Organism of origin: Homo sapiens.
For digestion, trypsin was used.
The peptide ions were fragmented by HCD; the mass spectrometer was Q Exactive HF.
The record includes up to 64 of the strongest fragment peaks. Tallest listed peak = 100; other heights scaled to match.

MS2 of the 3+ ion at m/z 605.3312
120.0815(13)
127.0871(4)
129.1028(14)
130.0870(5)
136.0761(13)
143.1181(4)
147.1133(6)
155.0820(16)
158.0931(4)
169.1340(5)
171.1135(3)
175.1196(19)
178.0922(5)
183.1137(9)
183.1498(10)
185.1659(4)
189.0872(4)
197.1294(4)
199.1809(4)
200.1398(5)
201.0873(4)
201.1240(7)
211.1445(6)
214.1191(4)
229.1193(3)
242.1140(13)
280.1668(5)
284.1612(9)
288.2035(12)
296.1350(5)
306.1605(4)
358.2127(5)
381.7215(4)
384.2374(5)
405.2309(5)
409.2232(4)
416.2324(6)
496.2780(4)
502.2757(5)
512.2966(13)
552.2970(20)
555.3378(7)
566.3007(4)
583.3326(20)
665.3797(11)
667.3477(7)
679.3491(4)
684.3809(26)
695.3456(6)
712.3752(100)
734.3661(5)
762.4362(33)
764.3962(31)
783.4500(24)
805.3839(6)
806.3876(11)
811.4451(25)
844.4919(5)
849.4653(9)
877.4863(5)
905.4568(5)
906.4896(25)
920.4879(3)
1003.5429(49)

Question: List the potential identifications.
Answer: RQVQAEVPGSPIFVMR, probability 99%

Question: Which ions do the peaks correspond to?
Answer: F immonium at 120.0815; int(PG-CO) at 127.0871; int(PG) at 155.0820; y1-NH3 at 158.0931; int(VP-CO) at 169.1340; y1 at 175.1196; int(PI-CO) at 183.1498; int(VP) at 197.1294; int(AE) at 201.0873; int(EV-CO) at 201.1240; int(PI) at 211.1445; int(EV) at 229.1193; int(PGS) at 242.1140; y2 at 306.1605; int(PIF) at 358.2127; y6 2+ at 381.7215; b3 at 384.2374; y3 at 405.2309; y7-H2O 2+ at 416.2324; y9 2+ at 502.2757; b4 at 512.2966; y4 at 552.2970; a5 at 555.3378; b5-NH3 at 566.3007; b5 at 583.3326; y5 at 665.3797; a6 at 684.3809; b6-NH3 at 695.3456; b6 at 712.3752; y6 at 762.4362; a7 at 783.4500; b7 at 811.4451; y7 at 849.4653; y8 at 906.4896; y9 at 1003.5429

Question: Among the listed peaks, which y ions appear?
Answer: y1, y2, y3, y4, y5, y6, y7, y8 and y9.

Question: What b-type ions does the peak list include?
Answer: b3, b4, b5, b6 and b7.